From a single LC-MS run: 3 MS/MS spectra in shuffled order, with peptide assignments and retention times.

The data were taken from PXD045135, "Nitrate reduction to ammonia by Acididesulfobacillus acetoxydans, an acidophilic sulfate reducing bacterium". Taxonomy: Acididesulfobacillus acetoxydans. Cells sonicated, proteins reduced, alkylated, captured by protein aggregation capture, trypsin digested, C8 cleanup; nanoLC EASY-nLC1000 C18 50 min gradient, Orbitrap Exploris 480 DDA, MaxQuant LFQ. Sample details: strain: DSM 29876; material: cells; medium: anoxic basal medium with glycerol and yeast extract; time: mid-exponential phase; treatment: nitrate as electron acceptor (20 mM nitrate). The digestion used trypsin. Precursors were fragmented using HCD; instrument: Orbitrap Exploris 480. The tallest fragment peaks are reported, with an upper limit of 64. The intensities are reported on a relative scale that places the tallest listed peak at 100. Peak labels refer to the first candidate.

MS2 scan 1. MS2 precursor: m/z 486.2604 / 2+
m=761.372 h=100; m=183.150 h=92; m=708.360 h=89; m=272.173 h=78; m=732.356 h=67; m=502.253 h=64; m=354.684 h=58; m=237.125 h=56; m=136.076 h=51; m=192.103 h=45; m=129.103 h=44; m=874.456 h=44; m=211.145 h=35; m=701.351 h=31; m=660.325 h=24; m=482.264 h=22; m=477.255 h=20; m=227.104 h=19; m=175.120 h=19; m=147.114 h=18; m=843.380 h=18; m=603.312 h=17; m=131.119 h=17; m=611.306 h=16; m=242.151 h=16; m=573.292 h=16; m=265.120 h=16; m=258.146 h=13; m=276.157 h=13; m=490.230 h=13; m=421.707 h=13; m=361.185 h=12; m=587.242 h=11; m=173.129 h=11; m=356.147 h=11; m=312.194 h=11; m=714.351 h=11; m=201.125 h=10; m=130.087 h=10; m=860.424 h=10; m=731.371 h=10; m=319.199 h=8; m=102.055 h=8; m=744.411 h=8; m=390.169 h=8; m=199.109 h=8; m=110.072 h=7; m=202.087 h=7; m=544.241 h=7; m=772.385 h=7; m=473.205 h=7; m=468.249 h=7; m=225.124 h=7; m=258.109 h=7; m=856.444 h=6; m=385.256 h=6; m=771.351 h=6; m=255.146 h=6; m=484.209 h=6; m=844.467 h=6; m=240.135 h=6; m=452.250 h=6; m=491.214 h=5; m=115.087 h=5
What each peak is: 147.114 (y1), 276.157 (y2), 502.253 (y4), 573.292 (y5), 660.325 (y6), 761.372 (y7), 874.456 (y8), 211.145 (b2), 312.194 (b3), 129.103 (y1-H2O), 130.087 (y1-NH3), 258.146 (y2-H2O), 856.444 (y8-H2O), 452.250 (b5-H2O), 183.150 (a2), 477.255 (precursor-H2O^2), 356.147 (internal PEE), 102.055 (immonium E)
Putative peptide: PLTSAPEEK
How sure: 99%
RT (min): 9.4

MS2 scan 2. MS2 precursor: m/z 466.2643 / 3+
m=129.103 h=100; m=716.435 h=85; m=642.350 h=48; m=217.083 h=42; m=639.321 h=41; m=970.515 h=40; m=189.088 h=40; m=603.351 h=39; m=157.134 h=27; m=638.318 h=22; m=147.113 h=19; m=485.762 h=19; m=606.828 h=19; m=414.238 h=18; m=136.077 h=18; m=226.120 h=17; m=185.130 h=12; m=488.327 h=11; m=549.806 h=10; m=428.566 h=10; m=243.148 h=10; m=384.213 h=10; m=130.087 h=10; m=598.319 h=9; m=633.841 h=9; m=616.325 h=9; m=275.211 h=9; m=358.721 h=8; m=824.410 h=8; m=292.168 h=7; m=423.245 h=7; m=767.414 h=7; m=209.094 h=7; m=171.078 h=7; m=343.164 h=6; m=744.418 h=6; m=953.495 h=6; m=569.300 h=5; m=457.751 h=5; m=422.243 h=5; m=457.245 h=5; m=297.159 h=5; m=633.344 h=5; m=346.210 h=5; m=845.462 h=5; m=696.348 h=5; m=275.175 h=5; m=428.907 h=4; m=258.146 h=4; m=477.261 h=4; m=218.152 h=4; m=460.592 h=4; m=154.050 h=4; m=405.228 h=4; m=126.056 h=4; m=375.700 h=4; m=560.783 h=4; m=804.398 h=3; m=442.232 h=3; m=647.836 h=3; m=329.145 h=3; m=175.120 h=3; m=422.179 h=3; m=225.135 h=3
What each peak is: 147.113 (y1), 275.175 (y2), 422.243 (y3), 616.325 (y5), 744.418 (y6), 970.515 (y8), 485.762 (y8^2), 549.806 (y9^2), 606.828 (y10^2), 642.350 (y11^2), 428.566 (y11^3), 185.130 (b2), 129.103 (y1-H2O), 130.087 (y1-NH3), 258.146 (y2-NH3), 953.495 (y8-NH3), 598.319 (y10-NH3^2), 633.344 (y11-H2O^2), 633.841 (y11-NH3^2), 157.134 (a2), 460.592 (precursor-NH3^3), 696.348 (internal PEKGHF)
Putative peptide: LANKPEKGHFQK
How sure: 99%
RT (min): 5.7

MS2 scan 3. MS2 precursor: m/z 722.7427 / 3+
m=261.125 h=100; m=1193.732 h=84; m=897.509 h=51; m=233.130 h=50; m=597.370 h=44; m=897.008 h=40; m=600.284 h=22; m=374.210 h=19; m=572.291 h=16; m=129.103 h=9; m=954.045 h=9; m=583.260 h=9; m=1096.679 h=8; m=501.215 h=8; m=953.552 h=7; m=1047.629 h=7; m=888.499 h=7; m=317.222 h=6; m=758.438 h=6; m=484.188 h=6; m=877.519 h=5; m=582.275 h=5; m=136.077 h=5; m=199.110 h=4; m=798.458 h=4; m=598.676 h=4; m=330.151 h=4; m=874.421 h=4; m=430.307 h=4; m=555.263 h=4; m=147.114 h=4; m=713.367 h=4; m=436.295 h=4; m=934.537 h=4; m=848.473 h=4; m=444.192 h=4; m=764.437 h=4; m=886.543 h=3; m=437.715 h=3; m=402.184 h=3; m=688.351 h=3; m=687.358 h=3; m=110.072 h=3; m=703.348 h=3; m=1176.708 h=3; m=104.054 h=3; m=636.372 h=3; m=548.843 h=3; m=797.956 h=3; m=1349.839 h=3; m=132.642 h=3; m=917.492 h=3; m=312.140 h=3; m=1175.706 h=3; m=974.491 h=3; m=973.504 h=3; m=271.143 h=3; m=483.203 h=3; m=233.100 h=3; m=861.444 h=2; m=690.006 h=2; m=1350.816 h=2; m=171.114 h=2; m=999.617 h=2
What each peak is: 147.114 (y1), 317.222 (y3), 430.307 (y4), 758.438 (y7), 886.543 (y8), 999.617 (y9), 1096.679 (y10), 548.843 (y10^2), 1193.732 (y11), 597.370 (y11^2), 1349.839 (y13), 797.956 (y15^2), 848.473 (y16^2), 897.008 (y17^2), 953.552 (y18^2), 261.125 (b2), 374.210 (b3), 703.348 (b6), 874.421 (b8), 129.103 (y1-H2O), 1176.708 (y11-NH3), 888.499 (y17-NH3^2), 233.130 (a2), 171.114 (internal IG), 199.110 (internal PT), 271.143 (internal NGV), 312.140 (internal PTM-H2O), 330.151 (internal PTM), 402.184 (internal MNGV), 436.295 (internal PPLK), 444.192 (internal PTMN), 501.215 (internal PTMNG), 600.284 (internal PTMNGV), 104.054 (immonium M), 136.077 (immonium Y), 798.458 (y15^2 13C), 897.509 (y17^2 13C)
Putative peptide: PYIPTMNGVPPLKAQEIGLK
How sure: 99%
RT (min): 32.1